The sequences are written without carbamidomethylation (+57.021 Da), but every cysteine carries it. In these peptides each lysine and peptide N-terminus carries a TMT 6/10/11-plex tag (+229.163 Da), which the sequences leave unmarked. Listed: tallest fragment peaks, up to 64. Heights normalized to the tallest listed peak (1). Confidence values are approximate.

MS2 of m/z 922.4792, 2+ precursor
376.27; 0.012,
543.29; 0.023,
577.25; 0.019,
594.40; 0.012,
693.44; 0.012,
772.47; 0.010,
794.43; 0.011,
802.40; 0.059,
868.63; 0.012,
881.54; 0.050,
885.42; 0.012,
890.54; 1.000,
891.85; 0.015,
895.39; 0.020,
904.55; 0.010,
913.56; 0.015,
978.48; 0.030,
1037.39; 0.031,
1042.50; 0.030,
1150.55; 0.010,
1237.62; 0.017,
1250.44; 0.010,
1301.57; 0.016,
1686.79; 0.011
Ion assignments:
m/z 376.27: y1 +K
m/z 594.40: y2 +W[Dioxidation]
m/z 693.44: y3 +V
m/z 794.43: y4 +T
m/z 895.39: y5 +T
m/z 1042.50: y6 +M[Oxidation]
m/z 543.29: b3 +ALE
m/z 802.40: b6 +SGD
m/z 577.25: y2-17
Proposed peptide: ALESGDM[Oxidation]TTVW[Dioxidation]K, 40%; something else, 60%
Neutral mass: 1842.944 Da

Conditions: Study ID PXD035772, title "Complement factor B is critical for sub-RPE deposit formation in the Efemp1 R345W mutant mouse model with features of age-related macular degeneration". Origin (species): Mus musculus. The study tests whether alternative complement pathway factor B (Cfb) is needed for sub-RPE deposit formation in Efemp1 R345W knock-in mice, a model with features of age-related macular degeneration. Eye proteomes from aged mice of different genotypes were compared by TMT11 multiplexed quantitative proteomics. All runs are fractions of one pooled labelled sample. enzyme=trypsin. Data were collected with CID fragmentation on Orbitrap Fusion Lumos. Expect fragment mass errors of up to 0.5 m/z.